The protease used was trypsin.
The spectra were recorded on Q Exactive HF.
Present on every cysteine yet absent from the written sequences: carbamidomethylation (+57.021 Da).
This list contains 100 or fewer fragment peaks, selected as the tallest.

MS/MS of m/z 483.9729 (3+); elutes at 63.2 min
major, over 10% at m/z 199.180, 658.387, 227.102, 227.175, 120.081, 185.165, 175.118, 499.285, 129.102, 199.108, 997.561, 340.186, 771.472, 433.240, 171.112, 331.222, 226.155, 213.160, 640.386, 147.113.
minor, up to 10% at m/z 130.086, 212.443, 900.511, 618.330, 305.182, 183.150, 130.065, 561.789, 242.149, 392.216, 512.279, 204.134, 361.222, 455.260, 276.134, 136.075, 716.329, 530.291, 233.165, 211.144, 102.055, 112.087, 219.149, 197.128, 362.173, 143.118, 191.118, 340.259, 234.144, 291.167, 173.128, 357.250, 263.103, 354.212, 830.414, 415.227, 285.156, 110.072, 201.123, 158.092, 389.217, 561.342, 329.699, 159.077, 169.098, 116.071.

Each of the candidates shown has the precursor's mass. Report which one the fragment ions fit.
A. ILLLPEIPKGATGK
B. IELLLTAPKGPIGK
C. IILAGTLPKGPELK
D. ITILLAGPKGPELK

Final answer: A, ILLLPEIPKGATGK. Matched b and y ions stand at 13 for A, 2 for B, 3 for C and 1 for D.

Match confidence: 99%
Annotated peaks:
102.06,imm E
129.10,y_1-H2O
130.09,y_1-NH3
147.11,y_1
159.08,int. TG
183.15,int. LP-CO
199.11,int. PE-CO
199.18,a_2
204.13,y_2
211.14,int. LP
226.16,int. PK
227.10,int. PE
227.18,b_2
305.18,y_3
329.70,y_7++
340.19,int. LPE
340.26,b_3
354.21,int. PKGA
415.23,y_5-H2O
433.24,y_5
455.26,int. PKGAT
499.29,y_10++
512.28,int. PKGATG
561.34,y_6
640.39,y_7-H2O
658.39,y_7
771.47,y_8
900.51,y_9
997.56,y_10